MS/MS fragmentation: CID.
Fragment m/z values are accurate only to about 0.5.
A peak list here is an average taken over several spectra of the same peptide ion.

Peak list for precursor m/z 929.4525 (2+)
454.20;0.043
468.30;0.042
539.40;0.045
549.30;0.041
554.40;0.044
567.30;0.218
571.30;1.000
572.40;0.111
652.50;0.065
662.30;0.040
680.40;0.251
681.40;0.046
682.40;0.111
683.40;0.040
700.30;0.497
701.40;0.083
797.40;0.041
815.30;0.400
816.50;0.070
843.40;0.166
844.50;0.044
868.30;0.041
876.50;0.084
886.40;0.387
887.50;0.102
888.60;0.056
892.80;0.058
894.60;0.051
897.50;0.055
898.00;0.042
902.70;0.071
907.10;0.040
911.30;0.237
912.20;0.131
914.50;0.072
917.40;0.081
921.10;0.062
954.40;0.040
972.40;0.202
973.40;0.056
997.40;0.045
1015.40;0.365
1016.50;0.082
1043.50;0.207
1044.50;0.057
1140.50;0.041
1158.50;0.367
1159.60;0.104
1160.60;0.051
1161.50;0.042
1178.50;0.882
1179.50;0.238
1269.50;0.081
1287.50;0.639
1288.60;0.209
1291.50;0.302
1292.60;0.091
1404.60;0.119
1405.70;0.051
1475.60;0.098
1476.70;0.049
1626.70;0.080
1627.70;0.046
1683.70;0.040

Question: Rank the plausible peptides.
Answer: {"PDAVALIYEADEPNQGR": "99%"}

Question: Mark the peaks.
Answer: b5 at 454.20, a6 at 539.40, b6-H2O at 549.30, b6 at 567.30, y5 at 571.30, y5 13C at 572.40, a7 at 652.50, b7-H2O at 662.30, b7 at 680.40, b7 13C at 681.40, y6 at 700.30, y6 13C at 701.40, y7-H2O at 797.40, y7 at 815.30, b8 at 843.40, b8 13C at 844.50, y8-H2O at 868.30, y8 at 886.40, y8 13C at 887.50, b9-H2O at 954.40, b9 at 972.40, b9 13C at 973.40, y9-H2O at 997.40, y9 at 1015.40, y9 13C at 1016.50, b10 at 1043.50, b10 13C at 1044.50, b11-H2O at 1140.50, b11 at 1158.50, b11 13C at 1159.60, y10 at 1178.50, y10 13C at 1179.50, b12-H2O at 1269.50, b12 at 1287.50, b12 13C at 1288.60, y11 at 1291.50, y11 13C at 1292.60, y12 at 1404.60, y12 13C at 1405.70, y13 at 1475.60, y13 13C at 1476.70, b15 at 1626.70, b16 at 1683.70

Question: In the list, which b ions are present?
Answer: b5, b6, b7, b8, b9, b10, b11, b12, b15 and b16.